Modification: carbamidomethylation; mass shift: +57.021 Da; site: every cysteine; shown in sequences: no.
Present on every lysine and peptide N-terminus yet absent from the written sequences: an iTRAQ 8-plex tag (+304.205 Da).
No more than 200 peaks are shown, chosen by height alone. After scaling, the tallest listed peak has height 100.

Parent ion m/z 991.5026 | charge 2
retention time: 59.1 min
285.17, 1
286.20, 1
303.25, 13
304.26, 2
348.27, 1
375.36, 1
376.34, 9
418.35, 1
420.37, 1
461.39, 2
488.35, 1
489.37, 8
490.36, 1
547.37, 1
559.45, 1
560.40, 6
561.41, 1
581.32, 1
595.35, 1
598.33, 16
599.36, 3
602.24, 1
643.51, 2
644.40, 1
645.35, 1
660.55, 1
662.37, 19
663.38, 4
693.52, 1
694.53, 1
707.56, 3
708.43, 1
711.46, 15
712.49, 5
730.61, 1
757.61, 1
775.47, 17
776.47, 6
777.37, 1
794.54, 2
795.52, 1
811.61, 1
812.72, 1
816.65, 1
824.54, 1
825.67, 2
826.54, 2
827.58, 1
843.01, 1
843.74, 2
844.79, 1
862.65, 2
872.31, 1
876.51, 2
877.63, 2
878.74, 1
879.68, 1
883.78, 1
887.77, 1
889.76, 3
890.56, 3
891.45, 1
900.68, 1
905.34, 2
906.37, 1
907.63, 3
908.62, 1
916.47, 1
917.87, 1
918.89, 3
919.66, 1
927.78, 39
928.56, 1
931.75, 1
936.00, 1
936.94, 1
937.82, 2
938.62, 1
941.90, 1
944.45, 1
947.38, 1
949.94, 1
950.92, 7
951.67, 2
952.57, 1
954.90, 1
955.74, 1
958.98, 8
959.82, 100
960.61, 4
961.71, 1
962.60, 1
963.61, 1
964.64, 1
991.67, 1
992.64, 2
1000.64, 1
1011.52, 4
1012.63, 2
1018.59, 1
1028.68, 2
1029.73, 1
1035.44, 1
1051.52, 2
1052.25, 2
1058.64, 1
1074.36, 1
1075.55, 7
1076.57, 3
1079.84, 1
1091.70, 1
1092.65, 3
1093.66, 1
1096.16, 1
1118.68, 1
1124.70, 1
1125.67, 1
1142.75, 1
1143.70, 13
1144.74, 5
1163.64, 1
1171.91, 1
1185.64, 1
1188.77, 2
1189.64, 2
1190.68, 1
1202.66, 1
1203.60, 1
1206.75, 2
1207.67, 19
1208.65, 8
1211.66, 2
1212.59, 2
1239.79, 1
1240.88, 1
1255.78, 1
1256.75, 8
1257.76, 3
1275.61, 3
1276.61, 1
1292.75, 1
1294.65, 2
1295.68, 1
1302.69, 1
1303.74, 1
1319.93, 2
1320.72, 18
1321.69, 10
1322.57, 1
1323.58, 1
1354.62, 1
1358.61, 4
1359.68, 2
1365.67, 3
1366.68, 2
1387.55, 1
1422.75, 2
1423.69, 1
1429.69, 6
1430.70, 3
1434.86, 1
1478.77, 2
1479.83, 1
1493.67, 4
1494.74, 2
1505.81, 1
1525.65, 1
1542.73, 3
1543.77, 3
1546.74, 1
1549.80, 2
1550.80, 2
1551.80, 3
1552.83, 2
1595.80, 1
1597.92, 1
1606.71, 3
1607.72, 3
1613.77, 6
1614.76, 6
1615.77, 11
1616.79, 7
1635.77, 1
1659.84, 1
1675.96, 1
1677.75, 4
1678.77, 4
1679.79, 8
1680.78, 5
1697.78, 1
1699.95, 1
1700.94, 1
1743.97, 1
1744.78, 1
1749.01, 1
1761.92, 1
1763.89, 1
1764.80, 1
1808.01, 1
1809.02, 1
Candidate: AIAM[+15.9949]SLGQDIPM[+15.9949]DQR, high, 99%
Mods: oxidation on M4 and oxidation on M12; Molecular formula: C75[13C]7H140N23[15N]O28S2; Theoretical neutral mass: 1980.9916 Da; Bonds covered: 9 of 14; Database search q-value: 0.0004; Precursor neutral mass: 1980.991 Da; Residues whose order the peaks leave open: S5-L6, G7-Q8, P11-D13, Q14-R15
Assigned peaks:
- y2, 303.25
- b1, 376.34
- b2, 489.37
- b2+i, 490.36
- b3, 560.40
- b3+i, 561.41
- y5, 662.37
- y5+i, 663.38
- b4, 707.56
- b4+i, 708.43
- y6, 775.47
- b6, 907.63
- b6+i, 908.62
- b8, 1092.65
- b8+i, 1093.66
- b9, 1207.67
- b9+i, 1208.65
- y11, 1275.61
- y11+i, 1276.61
- b10, 1320.72
- b10+i, 1321.69
- y12, 1422.75
- y12+i, 1423.69
- y13, 1493.67
- y13+i, 1494.74
- y14, 1606.71
- y14+i, 1607.72
- b13, 1679.79
- b13+i, 1680.78

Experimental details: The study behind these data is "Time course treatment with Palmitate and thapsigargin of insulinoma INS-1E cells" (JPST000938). The sample under study is from Rattus rattus. Sample details: material: INS-1E insulinoma cells; strain: INS-1E. Cleavage enzyme: trypsin. The measurements used LTQ Orbitrap Velos as the mass spectrometer and CID for fragmentation. MS2 resolution: low (0.5 m/z tolerance).